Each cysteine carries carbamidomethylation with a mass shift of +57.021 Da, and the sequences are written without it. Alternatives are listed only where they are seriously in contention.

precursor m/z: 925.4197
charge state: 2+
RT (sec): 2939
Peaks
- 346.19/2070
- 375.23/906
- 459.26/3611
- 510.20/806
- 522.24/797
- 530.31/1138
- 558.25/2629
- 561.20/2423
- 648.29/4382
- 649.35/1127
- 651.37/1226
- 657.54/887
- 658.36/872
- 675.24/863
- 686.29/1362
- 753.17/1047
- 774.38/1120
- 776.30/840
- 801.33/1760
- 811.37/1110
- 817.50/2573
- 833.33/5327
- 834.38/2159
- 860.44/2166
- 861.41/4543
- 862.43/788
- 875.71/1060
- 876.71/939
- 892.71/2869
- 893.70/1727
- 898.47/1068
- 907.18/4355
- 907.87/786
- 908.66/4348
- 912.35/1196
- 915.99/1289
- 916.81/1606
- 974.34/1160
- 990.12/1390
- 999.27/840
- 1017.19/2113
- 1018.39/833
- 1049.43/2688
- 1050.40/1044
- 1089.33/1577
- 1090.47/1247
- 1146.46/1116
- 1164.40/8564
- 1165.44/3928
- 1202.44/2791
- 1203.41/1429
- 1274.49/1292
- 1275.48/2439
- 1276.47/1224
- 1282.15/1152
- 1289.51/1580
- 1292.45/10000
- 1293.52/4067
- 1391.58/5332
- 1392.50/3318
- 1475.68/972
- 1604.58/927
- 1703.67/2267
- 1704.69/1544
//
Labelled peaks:
ion	m/z
y3 +EVK	375.23
y5 +GE	561.20
y6 +S	648.29
y7 +Q	776.30
y8 +G	833.33
y10 +ES	1049.43
y11 +D	1164.40
y12 +Q	1292.45
y13 +V	1391.58
y15²⁺ +EI	817.50
b3 +TDE	346.19
b4 +I	459.26
b5 +V	558.25
b6 +Q	686.29
b7 +D	801.33
b11	1202.44
b12 +S	1289.51
b14 +GE	1475.68
b15 +E	1604.58
b16 +V	1703.67
y11-H2O	1146.46
y12-H2O	1274.49
y12-NH3	1275.48
b8-H2O	912.35
a5	530.31
y6+i	649.35
y8+i	834.38
y10+i	1050.40
y11+i	1165.44
b11+i	1203.41
y12-NH3+i	1276.47
y12+i	1293.52
y13+i	1392.50
b16+i	1704.69
Best candidate: TDEIVQDESGQSGEEVK
Conf.: very high, 99%
PTMs: none
Formula: C74H120N20O35
Monoisotopic mass: 1848.8225 Da
Mass error: +1.3 ppm
From protein: Small ribosomal subunit protein bS16m (CGI_10023161, K1R9V2)
Protein positions: 125-141

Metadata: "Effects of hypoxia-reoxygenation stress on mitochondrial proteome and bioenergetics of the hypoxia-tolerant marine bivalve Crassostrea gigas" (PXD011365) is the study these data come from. The sample derives from Magallana gigas. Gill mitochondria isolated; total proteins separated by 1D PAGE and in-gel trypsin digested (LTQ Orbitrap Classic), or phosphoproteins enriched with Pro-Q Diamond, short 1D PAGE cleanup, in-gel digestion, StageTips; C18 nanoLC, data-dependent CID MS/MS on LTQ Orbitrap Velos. The sample: material: gill mitochondria; extract: phosphoprotein-enriched mitochondrial proteins. The enzyme used for digestion was trypsin. How were the ions fragmented? By CID. Fragments were measured at unit resolution, so match them within 0.5 m/z.